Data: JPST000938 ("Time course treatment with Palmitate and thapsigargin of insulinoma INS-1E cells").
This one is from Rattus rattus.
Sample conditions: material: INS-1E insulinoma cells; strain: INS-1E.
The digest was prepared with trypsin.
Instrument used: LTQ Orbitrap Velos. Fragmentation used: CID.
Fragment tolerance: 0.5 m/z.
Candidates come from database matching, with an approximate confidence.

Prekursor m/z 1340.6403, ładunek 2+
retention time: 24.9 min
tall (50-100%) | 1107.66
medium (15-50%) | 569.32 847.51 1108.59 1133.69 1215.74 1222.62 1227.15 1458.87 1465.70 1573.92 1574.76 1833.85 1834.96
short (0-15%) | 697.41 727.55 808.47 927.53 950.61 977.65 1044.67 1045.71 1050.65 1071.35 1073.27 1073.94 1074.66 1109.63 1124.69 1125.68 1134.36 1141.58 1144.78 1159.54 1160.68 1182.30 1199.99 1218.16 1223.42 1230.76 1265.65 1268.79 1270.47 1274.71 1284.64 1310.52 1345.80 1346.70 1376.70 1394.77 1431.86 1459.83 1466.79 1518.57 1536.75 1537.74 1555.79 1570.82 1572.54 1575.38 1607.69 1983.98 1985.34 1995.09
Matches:
1. (+42.01)-ADADK(+304.21)PEAAAGDDGPQQQPAEPR (prob. 99%)
PTMs: acetylation on the N-terminus and an iTRAQ 8-plex tag on K5; Formula: C104[13C]7H174N33[15N]O43; Error: -0.7 ppm; Share of listed intensity explained: 65%; Cleavages seen: 11 of 22; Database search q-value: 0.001; Residues the ladder does not order: A1-D4, P6-E7, G11-D12, P15-Q17, P19-R23
What each peak is: {"569.32": "y5", "697.41": "y6", "808.47": "y7-NH3", "847.51": "b5", "927.53": "b6-NH3", "1050.65": "y9", "1107.66": "y10", "1108.59": "y10 13C", "1133.69": "y19^2+", "1144.78": "b8", "1215.74": "b9", "1222.62": "y11", "1223.42": "y11 13C", "1268.79": "b10-H2O", "1376.70": "y13-H2O", "1394.77": "y13", "1458.87": "b12", "1459.83": "b12 13C", "1465.70": "y14", "1466.79": "y14 13C", "1536.75": "y15", "1537.74": "y15 13C", "1555.79": "b13-H2O", "1573.92": "b13", "1574.76": "b13 13C", "1607.69": "y16", "1833.85": "y18", "1983.98": "b17"}